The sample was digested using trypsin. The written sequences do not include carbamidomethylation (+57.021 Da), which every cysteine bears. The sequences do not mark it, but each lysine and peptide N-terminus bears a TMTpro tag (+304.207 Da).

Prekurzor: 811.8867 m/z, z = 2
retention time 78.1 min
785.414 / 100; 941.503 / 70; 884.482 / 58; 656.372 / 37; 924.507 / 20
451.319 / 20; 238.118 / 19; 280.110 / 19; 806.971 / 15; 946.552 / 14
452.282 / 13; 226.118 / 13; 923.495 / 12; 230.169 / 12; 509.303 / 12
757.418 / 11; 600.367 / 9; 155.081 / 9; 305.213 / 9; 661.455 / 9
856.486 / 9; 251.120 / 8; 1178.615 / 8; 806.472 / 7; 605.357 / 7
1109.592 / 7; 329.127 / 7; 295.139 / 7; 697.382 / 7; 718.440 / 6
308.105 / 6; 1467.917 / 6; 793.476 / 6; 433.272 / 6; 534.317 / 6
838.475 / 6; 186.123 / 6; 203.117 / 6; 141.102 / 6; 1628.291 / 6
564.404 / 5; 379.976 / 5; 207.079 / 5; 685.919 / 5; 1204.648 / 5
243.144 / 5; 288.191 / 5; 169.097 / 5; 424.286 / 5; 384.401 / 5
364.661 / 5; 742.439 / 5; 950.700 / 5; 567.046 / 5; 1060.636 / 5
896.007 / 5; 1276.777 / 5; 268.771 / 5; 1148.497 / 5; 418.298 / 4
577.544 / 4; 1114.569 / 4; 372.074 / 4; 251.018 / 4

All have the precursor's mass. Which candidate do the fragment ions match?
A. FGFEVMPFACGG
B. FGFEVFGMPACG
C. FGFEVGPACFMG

C (FGFEVGPACFMG). Totals of matched b and y ions: 5 for A, 5 for B and 8 for C.

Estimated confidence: firm, 99%
What each peak is: 141.102 [internal PA-CO]; 155.081 [internal GP]; 169.097 [internal PA]; 207.079 [y2]; 226.118 [internal GPA]; 280.110 [internal CF-CO]; 305.213 [whole tag]; 308.105 [internal CF]; 329.127 [internal PAC]; 424.286 [a1]; 452.282 [b1]; 509.303 [b2]; 656.372 [b3]; 757.418 [a4]; 785.414 [b4]; 856.486 [a5]; 884.482 [b5]; 923.495 [b6-H2O]; 941.503 [b6]; 1109.592 [b8]